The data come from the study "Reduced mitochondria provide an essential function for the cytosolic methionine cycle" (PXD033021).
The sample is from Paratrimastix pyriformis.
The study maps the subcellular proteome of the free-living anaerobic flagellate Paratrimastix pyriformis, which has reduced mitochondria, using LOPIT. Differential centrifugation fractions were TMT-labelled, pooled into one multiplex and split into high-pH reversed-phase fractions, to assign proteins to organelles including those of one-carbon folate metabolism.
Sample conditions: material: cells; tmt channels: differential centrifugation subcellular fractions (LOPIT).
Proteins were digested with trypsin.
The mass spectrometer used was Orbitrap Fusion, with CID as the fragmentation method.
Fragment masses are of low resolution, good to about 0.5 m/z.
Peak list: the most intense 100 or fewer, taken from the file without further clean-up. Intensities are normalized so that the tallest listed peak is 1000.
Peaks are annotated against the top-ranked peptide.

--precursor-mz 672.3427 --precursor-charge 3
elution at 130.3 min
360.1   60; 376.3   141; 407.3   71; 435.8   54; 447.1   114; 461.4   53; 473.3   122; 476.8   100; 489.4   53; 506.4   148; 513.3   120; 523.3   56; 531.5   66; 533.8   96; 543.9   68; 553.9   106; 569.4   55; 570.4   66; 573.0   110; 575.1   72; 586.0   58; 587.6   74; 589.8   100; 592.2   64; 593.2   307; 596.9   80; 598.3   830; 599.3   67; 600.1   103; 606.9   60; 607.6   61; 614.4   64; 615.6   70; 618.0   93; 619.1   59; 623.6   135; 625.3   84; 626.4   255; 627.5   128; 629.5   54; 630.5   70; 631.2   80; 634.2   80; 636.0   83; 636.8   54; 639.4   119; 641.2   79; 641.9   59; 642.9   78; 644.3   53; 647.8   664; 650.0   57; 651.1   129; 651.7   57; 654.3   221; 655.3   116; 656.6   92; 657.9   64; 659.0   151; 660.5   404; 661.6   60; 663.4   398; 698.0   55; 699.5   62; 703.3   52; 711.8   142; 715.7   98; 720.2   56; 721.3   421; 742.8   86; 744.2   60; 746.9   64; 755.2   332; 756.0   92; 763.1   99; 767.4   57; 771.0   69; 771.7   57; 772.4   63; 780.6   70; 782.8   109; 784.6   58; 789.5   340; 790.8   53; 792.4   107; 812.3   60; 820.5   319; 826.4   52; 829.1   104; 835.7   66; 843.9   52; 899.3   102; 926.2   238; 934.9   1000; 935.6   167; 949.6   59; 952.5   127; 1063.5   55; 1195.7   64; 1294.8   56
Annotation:
* 506.4 = y4
* 593.2 = y5
* 721.3 = y6
* 820.5 = y7
* 1063.5 = y9
* 513.3 = b3
* 626.4 = b4
* 789.5 = b5
* 952.5 = b6
* 533.8 = b7(2+)
* 1195.7 = b8
* 598.3 = b8(2+)
* 1294.8 = b9
* 647.8 = b9(2+)
* 711.8 = b10(2+)
* 755.2 = b11(2+)
* 934.9 = b14(2+)
* 926.2 = b14-H2O(2+)
* 627.5 = b4 13C
Putative IDs:
1. (tmt)-ALVLYYNEVQSC(cam)QAQ 0.99
Calculated monoisotopic mass: 2014.0033 Da | Error: +1.5 ppm | Bonds covered: 10 of 14 | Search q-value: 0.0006 | Protein match: HECT E3 ubiquitin ligase (PAPYR_11101, A0ABQ8U8Q8) | Neutral mass: 2014.006 Da | Cleavage: one end was not made by the enzyme | Stretches of unproven order: A1-V3, C12-A14